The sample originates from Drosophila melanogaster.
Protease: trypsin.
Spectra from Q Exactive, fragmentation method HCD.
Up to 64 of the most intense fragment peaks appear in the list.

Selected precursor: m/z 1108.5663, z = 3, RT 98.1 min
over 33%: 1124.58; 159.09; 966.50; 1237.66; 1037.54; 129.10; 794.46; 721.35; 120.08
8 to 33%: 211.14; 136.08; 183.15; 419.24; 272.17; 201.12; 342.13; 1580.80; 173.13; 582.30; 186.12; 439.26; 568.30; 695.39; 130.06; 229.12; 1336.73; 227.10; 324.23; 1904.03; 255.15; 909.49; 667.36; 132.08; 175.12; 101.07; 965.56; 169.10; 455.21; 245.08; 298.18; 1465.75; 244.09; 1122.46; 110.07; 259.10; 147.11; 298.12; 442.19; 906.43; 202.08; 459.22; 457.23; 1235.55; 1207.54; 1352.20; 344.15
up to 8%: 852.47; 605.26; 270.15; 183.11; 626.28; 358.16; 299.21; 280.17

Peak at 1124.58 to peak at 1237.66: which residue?
The spacing of 113.08 matches leucine or isoleucine (L/I), whose residue mass is 113.08.

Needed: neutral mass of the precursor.
First m/z − 1.00728, then × 3: 3322.677 Da.

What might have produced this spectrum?
ISSGNYDQEQLGKPIIDEVLSAGDVLYFPR
Conf.: 99%

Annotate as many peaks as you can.
175.12 (y1); 272.17 (y2); 419.24 (y3); 582.30 (y4); 695.39 (y5); 794.46 (y6); 909.49 (y7); 966.50 (y8); 1037.54 (y9); 1124.58 (y10); 1237.66 (y11); 1336.73 (y12); 1465.75 (y13); 1580.80 (y14); 1904.03 (y17); 201.12 (b2); 459.22 (b5); 1122.46 (b10); 1235.55 (b11); 255.15 (y2-NH3); 183.11 (b2-H2O); 270.15 (b3-H2O); 442.19 (b5-NH3); 605.26 (b6-NH3); 173.13 (a2); 183.15 (internal PI-CO); 186.12 (internal GK); 211.14 (internal PI); 229.12 (internal ID); 244.09 (internal DQ); 245.08 (internal DE); 259.10 (internal SGN); 299.21 (internal LGK); 324.23 (internal PII); 344.15 (internal DEV); 358.16 (internal IDE); 439.26 (internal PIID); 457.23 (internal IDEV); 568.30 (internal PIIDE); 667.36 (internal PIIDEV); 101.07 (imm Q); 120.08 (imm F); 136.08 (imm Y)

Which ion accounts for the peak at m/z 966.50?
The ion y8 accounts for m/z 966.50: the last 8 residues (GDVLYFPR), charge 1+.